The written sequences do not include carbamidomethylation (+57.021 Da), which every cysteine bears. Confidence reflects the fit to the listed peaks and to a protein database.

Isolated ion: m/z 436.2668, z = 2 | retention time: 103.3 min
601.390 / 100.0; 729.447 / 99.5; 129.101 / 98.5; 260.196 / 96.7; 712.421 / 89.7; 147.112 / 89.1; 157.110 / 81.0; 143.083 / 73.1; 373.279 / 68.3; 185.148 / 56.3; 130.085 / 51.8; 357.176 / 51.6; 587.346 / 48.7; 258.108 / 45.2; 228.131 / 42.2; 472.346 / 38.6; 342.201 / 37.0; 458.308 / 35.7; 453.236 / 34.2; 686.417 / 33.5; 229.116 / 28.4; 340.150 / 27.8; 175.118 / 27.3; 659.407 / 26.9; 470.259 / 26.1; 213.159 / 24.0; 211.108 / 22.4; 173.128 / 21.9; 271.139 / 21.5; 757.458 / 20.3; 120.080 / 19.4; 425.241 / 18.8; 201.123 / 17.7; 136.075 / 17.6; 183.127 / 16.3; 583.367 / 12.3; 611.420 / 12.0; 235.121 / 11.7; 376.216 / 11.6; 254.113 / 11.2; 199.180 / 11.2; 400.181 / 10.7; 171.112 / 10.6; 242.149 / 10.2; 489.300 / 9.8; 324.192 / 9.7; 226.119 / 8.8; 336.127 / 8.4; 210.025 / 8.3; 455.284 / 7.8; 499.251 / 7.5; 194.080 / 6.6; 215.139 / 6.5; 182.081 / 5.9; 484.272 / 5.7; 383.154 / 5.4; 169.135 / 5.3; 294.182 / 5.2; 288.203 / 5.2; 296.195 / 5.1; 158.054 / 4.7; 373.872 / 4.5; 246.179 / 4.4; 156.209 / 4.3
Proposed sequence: (+43.01)-VQEVLLK - 0.85
Mods: carbamylation on the N-terminus; Chemical formula: C39H70N10O12; Precursor mass error: +1.8 ppm; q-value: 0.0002; Protein: Hypoxia up-regulated protein 1 (HYOU1, Q9Y4L1); Protein positions: 392-398; Organism: Homo sapiens; Residues the ladder does not order: none
Fragment matches:
601.390 / 100.0 [y5]; 729.447 / 99.5 [y6]; 129.101 / 98.5 [y1-H2O]; 260.196 / 96.7 [y2]; 712.421 / 89.7 [y6-NH3]; 147.112 / 89.1 [y1]; 157.110 / 81.0 [unknown]; 143.083 / 73.1 [b1]; 373.279 / 68.3 [y3]; 185.148 / 56.3 [unknown]; 130.085 / 51.8 [y1-NH3]; 357.176 / 51.6 [internal QEV]; 587.346 / 48.7 [unknown]; 258.108 / 45.2 [internal QE]; 228.131 / 42.2 [unknown]; 472.346 / 38.6 [y4]; 342.201 / 37.0 [internal EVL]; 458.308 / 35.7 [unknown]; 453.236 / 34.2 [unknown]; 686.417 / 33.5 [unknown]; 229.116 / 28.4 [internal EV]; 340.150 / 27.8 [unknown]; 175.118 / 27.3 [unknown]; 659.407 / 26.9 [unknown]; 470.259 / 26.1 [internal QEVL]; 213.159 / 24.0 [internal VL]; 211.108 / 22.4 [internal EV-H2O]; 173.128 / 21.9 [unknown]; 271.139 / 21.5 [b2]; 757.458 / 20.3 [unknown]; 120.080 / 19.4 [unknown]; 425.241 / 18.8 [unknown]; 201.123 / 17.7 [internal EV-CO]; 136.075 / 17.6 [unknown]; 183.127 / 16.3 [unknown]; 583.367 / 12.3 [unknown]; 611.420 / 12.0 [unknown]; 235.121 / 11.7 [unknown]; 376.216 / 11.6 [unknown]; 254.113 / 11.2 [b2-NH3]; 199.180 / 11.2 [unknown]; 400.181 / 10.7 [b3]; 171.112 / 10.6 [unknown]; 242.149 / 10.2 [unknown]; 489.300 / 9.8 [unknown]; 324.192 / 9.7 [internal EVL-H2O]; 226.119 / 8.8 [unknown]; 336.127 / 8.4 [unknown]; 210.025 / 8.3 [unknown]; 455.284 / 7.8 [internal EVLL]; 499.251 / 7.5 [b4]; 194.080 / 6.6 [unknown]; 215.139 / 6.5 [unknown]; 182.081 / 5.9 [unknown]; 484.272 / 5.7 [unknown]; 383.154 / 5.4 [b3-NH3]; 169.135 / 5.3 [unknown]; 294.182 / 5.2 [unknown]; 288.203 / 5.2 [unknown]; 296.195 / 5.1 [unknown]; 158.054 / 4.7 [unknown]; 373.872 / 4.5 [unknown]; 246.179 / 4.4 [unknown]; 156.209 / 4.3 [unknown]

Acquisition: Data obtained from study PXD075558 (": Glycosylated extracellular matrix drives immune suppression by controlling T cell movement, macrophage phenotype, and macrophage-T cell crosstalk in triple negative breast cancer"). The analysed material came from Homo sapiens. Peptides were produced with trypsin as the protease. Run on Q Exactive.